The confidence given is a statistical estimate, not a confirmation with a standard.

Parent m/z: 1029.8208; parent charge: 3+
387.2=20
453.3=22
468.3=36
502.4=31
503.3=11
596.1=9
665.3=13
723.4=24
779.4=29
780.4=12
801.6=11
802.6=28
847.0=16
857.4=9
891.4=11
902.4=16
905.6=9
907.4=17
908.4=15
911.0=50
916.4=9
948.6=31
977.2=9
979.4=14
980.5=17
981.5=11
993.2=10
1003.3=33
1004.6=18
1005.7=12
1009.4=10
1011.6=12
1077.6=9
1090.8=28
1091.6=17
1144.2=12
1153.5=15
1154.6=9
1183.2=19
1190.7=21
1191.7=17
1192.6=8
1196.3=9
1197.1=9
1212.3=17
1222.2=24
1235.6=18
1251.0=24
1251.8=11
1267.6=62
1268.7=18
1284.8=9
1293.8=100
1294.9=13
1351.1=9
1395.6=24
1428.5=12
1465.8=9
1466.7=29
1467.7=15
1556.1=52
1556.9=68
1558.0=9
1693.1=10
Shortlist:
1. [+304.2071]-YPGTPADFNPGSLAC[+57.0215]SQLQNYDPDR (0.99)
Elemental formula: C128[13C]7H200N34[15N]2O45S
Matched intensity: 50%
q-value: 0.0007
Precursor neutral mass: 3086.441 Da
Residues the ladder does not order: P2-T4, P5-A6, D7-F8, P10-L13, S16-L18, P23-R25
Peak identities:
387.2: y3
468.3: b1
502.4: y4
503.3: y4 13C
665.3: y5
723.4: b4
779.4: y6
780.4: y6 13C
802.6: b13-18^2+ or b5-18
847.0: b14^2+
891.4: b6
907.4: y7
911.0: y16^2+
1153.5: b8
1154.6: b8 13C
1183.2: y21^2+
1212.3: b20^2+
1235.6: y10
1267.6: b9
1268.7: b9 13C
1284.8: b21-18^2+
1293.8: b21^2+
1351.1: b22^2+
1395.6: y11
1466.7: y12
1467.7: y12 13C

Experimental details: The specimen is from Homo sapiens. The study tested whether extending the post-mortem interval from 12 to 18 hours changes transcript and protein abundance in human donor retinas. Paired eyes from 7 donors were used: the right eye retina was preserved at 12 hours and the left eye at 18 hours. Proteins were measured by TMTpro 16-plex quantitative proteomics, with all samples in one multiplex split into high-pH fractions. The sample: material: retina (macular punch inferior to fovea); mixed in multiplex: post-mortem interval 12 h and 18 h, 7 donors; fraction: high pH fraction 26% acetonitrile. Digestion protease: trypsin. The peptide ions were fragmented by CID; the mass spectrometer was Orbitrap Eclipse. MS2 resolution: low (0.5 m/z tolerance).